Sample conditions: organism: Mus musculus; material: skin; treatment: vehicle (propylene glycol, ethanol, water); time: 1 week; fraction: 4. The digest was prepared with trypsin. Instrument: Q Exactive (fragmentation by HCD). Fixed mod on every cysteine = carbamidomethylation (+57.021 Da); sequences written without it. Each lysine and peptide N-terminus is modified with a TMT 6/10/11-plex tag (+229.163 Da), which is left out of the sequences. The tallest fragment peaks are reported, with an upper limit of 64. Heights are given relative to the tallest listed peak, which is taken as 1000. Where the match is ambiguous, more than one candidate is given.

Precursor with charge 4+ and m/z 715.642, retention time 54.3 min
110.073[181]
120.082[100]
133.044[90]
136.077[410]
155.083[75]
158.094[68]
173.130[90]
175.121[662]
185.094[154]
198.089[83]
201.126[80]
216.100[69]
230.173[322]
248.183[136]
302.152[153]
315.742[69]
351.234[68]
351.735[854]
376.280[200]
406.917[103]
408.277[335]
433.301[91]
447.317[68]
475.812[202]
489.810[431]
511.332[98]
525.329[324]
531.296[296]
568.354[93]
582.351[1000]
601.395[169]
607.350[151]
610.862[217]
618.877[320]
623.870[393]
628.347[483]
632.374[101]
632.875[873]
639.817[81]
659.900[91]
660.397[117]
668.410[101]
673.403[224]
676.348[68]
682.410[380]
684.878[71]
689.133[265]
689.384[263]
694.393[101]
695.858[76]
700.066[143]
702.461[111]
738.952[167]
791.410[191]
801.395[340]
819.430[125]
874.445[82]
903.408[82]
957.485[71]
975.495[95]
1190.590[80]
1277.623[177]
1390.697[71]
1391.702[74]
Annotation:
175.121: y1 +R
702.461: b2 +KD
351.735: b2²⁺
408.277: b3²⁺ +L
489.810: b4²⁺ +Y
525.329: b5²⁺ +A
582.351: b6²⁺ +N
632.875: b7²⁺ +T
682.410: b8²⁺ +V
738.952: b9²⁺ +L
158.094: y1-NH3
623.870: b7-H2O²⁺
673.403: b8-H2O²⁺
173.130: internal TV-CO
198.089: internal NT-H2O
201.126: internal TV
216.100: internal NT
136.077: immonium Y
230.173: tag ion
Proposed sequence: KDLYANTVLSGGTTMYPDIADR
Estimated confidence: strong
Cleavages seen: 9 of 21
Observed mass: 2858.539 Da